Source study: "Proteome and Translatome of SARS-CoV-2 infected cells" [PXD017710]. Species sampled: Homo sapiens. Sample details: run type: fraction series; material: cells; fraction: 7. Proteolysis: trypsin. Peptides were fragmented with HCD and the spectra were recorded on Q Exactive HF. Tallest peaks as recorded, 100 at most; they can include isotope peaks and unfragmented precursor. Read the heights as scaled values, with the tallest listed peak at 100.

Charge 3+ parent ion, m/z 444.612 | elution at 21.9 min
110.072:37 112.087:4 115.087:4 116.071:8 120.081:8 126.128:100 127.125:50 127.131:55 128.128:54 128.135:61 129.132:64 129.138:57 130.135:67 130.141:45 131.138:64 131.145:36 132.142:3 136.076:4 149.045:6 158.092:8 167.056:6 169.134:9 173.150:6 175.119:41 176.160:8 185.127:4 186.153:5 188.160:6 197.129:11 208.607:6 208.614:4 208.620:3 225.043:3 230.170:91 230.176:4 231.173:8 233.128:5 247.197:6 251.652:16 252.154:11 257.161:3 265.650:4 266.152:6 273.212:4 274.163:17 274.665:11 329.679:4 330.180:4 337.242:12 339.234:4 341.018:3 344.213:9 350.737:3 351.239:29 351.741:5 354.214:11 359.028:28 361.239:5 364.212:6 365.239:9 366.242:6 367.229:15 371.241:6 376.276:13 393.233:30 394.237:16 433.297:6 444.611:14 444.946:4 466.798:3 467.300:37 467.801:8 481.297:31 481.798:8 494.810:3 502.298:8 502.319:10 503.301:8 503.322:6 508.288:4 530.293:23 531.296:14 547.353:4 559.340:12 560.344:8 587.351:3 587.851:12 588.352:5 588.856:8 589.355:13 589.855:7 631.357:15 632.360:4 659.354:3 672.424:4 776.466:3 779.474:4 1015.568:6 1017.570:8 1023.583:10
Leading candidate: [+229.1629]-NK[+229.1629]PYPVR
Confidence: fairly high, 95%
Modifications: a TMT 6/10/11-plex tag on the N-terminus and a TMT 6/10/11-plex tag on K2
Calculated mass: 1330.8127 Da
Explained intensity: 61%
Backbone bonds with an ion: 4 of 6
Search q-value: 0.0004
From protein: Protein ERGIC-53 (LMAN1, P49257)
Species: Homo sapiens
Ion assignments: {"175.12": "y1", "371.24": "y3", "631.36": "y5", "494.81": "y6(2+)", "344.21": "b1", "351.24": "b2(2+)", "481.30": "b4(2+)", "158.09": "y1-NH3", "257.16": "y2-NH3", "354.21": "y3-NH3", "444.61": "p(3+)", "112.09": "immonium R-NH3", "136.08": "immonium Y", "230.17": "tag ion", "126.13": "reporter", "127.13": "reporter", "127.13": "reporter", "128.13": "reporter", "128.14": "reporter", "129.13": "reporter", "129.14": "reporter", "130.14": "reporter", "130.14": "reporter", "131.14": "reporter", "131.15": "reporter", "132.14": "reporter isotope", "231.17": "tag ion isotope", "351.74": "b2(2+) isotope", "444.95": "p(3+) isotope", "481.80": "b4(2+) isotope", "632.36": "y5 isotope"}